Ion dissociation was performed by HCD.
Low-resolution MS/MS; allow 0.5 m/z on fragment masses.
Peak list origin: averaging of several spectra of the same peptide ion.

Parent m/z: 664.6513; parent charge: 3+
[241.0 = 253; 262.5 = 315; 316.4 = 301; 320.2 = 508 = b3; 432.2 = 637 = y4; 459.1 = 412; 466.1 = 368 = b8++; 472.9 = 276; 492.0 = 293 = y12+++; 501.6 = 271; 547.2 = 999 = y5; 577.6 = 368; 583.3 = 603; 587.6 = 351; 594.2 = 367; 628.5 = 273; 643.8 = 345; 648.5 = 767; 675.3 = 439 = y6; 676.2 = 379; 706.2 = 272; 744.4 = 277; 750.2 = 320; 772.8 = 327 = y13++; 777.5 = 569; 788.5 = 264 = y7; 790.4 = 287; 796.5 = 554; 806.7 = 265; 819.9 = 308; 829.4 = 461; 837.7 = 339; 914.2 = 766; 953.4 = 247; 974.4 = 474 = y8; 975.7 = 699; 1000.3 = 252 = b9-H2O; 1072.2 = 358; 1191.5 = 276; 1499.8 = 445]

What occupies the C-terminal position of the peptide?
That is arginine (R).

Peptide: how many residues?
17 amino acid residues.

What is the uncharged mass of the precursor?
Neutral mass = 3 × (m/z − 1.00728) = 1990.932 Da.

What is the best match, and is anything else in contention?
GYVQAM[Oxidation]HQSWLQDVASR - confident

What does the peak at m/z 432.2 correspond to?
The peak at m/z 432.2 is the ion y4, which here means the last 4 residues (VASR), charge 1+.

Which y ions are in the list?
y4, y5, y6, y7, y8, y12 and y13.